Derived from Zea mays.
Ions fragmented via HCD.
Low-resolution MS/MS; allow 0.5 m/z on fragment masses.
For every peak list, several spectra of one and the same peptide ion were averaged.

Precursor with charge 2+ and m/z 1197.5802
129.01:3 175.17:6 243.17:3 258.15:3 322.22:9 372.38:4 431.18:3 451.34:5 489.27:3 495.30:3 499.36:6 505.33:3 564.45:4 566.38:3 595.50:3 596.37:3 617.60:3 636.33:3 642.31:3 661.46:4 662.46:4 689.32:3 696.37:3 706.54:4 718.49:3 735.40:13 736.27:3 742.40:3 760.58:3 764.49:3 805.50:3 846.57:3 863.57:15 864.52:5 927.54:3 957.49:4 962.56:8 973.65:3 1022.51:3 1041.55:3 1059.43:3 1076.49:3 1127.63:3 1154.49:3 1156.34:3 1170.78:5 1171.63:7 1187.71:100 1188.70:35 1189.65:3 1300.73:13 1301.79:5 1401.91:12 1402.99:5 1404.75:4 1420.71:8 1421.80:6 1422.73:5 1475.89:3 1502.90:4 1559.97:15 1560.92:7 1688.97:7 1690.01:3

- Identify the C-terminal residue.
  That is arginine (R).

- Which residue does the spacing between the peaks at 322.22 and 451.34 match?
  It works out to 129.12, which fits glutamate (E) (residue mass 129.04).

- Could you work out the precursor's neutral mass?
  2393.146 Da, i.e. (m/z − 1.00728) × 2.

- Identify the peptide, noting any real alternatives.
  STSSTNQEGTTLPQVQGNIEFR
Certainty: 0.99

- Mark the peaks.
  1187.71 y10, 1559.97 y14, 863.57 y7, 1300.73 y11, 735.40 y6, 1401.91 y12, 322.22 y2, 962.56 y8, 1688.97 y15, 1560.92 y14 M+1, 175.17 y1, 451.34 y3, 1301.79 y11 M+1, 1402.99 y12 M+1, 661.46 y5-NH3, 1404.75 a14, 1502.90 y13, 564.45 y4, 736.27 y6 M+1, 718.49 y6-NH3, 1076.49 b11-H2O, 689.32 b7-NH3, 846.57 y7-NH3, 1690.01 y15 M+1, 258.15 b3-H2O

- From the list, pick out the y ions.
  y1, y2, y3, y4, y6, y7, y8, y10, y11, y12, y13, y14 and y15.

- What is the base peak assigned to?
  m/z 1187.71 is y10: the last 10 residues (PQVQGNIEFR), charge 1+.

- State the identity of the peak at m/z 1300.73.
  The peak at m/z 1300.73 is y11: the last 11 residues (LPQVQGNIEFR), charge 1+.